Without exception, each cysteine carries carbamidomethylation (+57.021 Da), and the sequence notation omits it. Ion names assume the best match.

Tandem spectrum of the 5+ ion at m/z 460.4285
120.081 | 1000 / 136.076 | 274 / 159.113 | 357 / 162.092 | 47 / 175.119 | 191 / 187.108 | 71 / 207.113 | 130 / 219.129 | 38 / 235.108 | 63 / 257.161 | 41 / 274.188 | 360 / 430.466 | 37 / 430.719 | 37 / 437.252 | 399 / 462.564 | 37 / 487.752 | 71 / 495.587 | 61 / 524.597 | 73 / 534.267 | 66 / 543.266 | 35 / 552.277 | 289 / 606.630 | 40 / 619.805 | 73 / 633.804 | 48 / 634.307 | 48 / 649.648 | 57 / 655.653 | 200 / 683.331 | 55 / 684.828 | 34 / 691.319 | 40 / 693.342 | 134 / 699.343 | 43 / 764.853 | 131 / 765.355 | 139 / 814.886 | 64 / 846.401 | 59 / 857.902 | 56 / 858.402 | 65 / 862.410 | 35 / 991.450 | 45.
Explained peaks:
m/z 120.081: immonium F
m/z 136.076: immonium Y
m/z 159.113: int. SV-CO
m/z 175.119: y(1)
m/z 187.108: int. SV
m/z 207.113: a(2)
m/z 219.129: y(3)²⁺
m/z 235.108: b(2)
m/z 257.161: y(2)-NH3
m/z 274.188: y(2)
m/z 437.252: y(3)
m/z 534.267: y(4)-H2O
m/z 552.277: y(4)
m/z 606.630: y(13)³⁺
m/z 619.805: y(9)-H2O²⁺
m/z 655.653: y(14)³⁺
m/z 699.343: y(5)
m/z 862.410: y(6)
m/z 991.450: y(7)
Candidate: FSVFYRNQHKEYFDYVR (0.99)
Chemical formula: C109H148N28O28; Calculated mass: 2297.1018 Da; Precursor error: +1.9 ppm; Explained intensity: 74%; Backbone bonds with an ion: 10 of 16; Source protein: Phytanoyl-CoA hydroxylase-interacting protein-like (PHYHIPL, Q96FC7); Location: 183-199; Species: Homo sapiens; Neutral mass: 2297.106 Da

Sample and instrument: The biological material was derived from Homo sapiens. Peptides were generated by digestion with trypsin. These are HCD spectra.